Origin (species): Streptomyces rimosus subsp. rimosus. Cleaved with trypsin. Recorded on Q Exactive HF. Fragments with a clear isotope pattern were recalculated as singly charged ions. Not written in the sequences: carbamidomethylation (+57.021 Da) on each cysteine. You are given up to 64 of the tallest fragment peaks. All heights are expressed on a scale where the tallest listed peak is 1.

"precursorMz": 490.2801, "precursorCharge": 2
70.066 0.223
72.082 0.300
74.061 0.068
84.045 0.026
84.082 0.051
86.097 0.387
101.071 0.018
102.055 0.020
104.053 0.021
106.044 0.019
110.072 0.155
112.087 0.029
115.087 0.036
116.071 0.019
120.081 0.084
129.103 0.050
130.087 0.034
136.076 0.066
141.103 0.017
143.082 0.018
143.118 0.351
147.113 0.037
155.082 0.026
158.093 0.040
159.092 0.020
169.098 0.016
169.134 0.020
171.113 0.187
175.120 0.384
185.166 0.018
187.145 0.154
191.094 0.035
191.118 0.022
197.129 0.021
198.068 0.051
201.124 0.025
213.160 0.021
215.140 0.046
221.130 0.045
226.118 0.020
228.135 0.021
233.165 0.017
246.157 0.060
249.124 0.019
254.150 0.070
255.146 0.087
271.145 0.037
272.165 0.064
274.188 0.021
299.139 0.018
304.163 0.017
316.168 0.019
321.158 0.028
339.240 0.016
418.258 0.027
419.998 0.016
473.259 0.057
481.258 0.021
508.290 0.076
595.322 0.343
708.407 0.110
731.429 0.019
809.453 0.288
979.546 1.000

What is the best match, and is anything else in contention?
AVTLSGLYR
Probability: 98%

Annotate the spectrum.
* 72.082 = Imm-V
* 74.061 = Imm-T
* 86.097 = Imm-L/I
* 112.087 = Imm-R-NH3
* 136.076 = Imm-Y
* 143.118 = a2
* 158.093 = y1-NH3
* 171.113 = b2
* 175.120 = y1
* 187.145 = internal TL-CO
* 197.129 = internal TL-H2O
* 201.124 = internal VT
* 215.140 = internal TL
* 254.150 = b3-H2O
* 321.158 = y2-NH3
* 508.290 = y4
* 595.322 = y5
* 708.407 = y6
* 809.453 = y7

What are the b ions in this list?
b2.

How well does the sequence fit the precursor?
Calculation gives m/z 490.2822, hence an error of -4.3 ppm.

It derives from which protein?
Glutamate synthase (NADPH) large chain (gltB1, A0ABY3ZAX9), residues 605 to 613.

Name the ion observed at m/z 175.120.
At m/z 175.120: y1, corresponding to the last residue (R), charge 1+.